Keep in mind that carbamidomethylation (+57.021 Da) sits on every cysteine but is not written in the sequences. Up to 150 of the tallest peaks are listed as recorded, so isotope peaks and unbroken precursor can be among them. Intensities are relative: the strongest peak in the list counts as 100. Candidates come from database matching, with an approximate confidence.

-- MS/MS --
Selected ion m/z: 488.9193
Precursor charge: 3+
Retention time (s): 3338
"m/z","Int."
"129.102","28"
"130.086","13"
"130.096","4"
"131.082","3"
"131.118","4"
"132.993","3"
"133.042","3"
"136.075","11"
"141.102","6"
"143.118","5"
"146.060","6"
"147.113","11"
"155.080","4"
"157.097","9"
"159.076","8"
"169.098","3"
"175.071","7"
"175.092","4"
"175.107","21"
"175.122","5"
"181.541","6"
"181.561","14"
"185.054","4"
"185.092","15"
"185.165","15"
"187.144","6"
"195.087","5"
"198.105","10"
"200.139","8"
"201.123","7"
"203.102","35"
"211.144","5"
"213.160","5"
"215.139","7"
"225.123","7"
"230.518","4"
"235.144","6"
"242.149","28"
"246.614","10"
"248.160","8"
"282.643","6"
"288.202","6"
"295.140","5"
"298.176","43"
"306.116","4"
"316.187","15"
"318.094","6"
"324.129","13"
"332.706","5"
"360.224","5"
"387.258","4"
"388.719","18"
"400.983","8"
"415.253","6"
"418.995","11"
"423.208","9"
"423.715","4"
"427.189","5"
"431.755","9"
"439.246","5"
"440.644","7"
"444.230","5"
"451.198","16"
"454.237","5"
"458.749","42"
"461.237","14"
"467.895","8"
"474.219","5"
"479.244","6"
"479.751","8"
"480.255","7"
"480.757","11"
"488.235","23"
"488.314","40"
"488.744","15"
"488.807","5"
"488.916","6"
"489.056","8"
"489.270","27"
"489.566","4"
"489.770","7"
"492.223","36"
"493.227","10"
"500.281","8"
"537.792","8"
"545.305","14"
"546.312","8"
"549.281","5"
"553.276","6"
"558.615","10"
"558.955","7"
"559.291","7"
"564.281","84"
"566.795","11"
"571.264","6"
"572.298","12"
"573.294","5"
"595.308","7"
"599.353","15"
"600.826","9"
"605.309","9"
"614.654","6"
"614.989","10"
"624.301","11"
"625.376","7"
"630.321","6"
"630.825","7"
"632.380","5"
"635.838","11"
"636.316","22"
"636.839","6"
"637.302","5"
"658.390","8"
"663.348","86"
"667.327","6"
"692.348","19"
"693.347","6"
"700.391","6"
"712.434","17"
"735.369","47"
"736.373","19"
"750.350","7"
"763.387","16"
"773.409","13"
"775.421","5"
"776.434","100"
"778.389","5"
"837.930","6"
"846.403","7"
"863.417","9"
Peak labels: y1-H2O 129.102; y1-NH3 130.086; y1 147.113; y4 2+ 246.614; y2 248.160; b5 2+ 295.140; y4-H2O 474.219; y9-NH3 2+ 480.757; parent 3+ 488.916; y4 492.223; y4 13C 493.227; b5-H2O 571.264; y11-H2O 2+ 595.308; y5 605.309; y6 692.348; y6 13C 693.347; y7 763.387; b7 773.409
Suggested sequence: EKTETLASLEDTK [0.90]
PTMs: none
Formula: C61H105N15O26
Monoisotopic mass: 1463.7355 Da
Precursor mass error: +0.4 ppm
Bonds covered: 7 of 12
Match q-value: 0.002

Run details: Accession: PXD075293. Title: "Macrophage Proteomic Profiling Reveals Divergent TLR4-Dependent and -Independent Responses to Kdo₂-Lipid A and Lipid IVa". The specimen is from Mus musculus. Sample details: strain: immortalized bone-marrow-derived macrophages (iBMDM); material: cells; genotype: wild type; treatment: Pam3CSK4 priming then transfected Kdo2-lipid A (double stimulation); time: 6 h priming then 24 h transfection. The protein sample was treated with trypsin for digestion. The peptide ions were fragmented by HCD; the mass spectrometer was LTQ Orbitrap Elite.